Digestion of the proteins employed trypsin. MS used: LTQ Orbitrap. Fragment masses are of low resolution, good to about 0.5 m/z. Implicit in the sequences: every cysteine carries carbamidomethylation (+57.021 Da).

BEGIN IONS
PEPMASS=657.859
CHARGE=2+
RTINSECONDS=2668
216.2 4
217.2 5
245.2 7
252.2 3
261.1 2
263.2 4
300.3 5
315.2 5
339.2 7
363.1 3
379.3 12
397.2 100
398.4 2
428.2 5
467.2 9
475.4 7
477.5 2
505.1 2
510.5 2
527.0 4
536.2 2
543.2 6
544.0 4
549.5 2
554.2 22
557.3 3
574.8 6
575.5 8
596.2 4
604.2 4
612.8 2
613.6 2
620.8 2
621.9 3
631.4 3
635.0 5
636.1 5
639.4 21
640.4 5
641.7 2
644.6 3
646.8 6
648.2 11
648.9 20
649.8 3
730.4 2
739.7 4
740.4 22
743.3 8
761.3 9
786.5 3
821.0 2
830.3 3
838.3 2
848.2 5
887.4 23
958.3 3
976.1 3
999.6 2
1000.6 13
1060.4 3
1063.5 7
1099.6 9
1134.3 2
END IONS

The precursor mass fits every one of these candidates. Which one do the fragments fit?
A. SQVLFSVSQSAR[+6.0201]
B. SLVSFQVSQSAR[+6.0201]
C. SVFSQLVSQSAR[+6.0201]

Selected: A, SQVLFSVSQSAR[+6.0201]. Match counts for b and y ions: 17 for A, 11 for B and 10 for C.

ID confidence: 99%
Peak annotations: b2 (216.2) | y2 (252.2) | b3 (315.2) | y3 (339.2) | b4 (428.2) | y4 (467.2) | y5-H2O (536.2) | y5 (554.2) | b5-H2O (557.3) | p-H2O^2 (648.9) | y7 (740.4) | b7-H2O (743.3) | b7 (761.3) | y8 (887.4) | y9 (1000.6) | b10 (1063.5) | y10 (1099.6)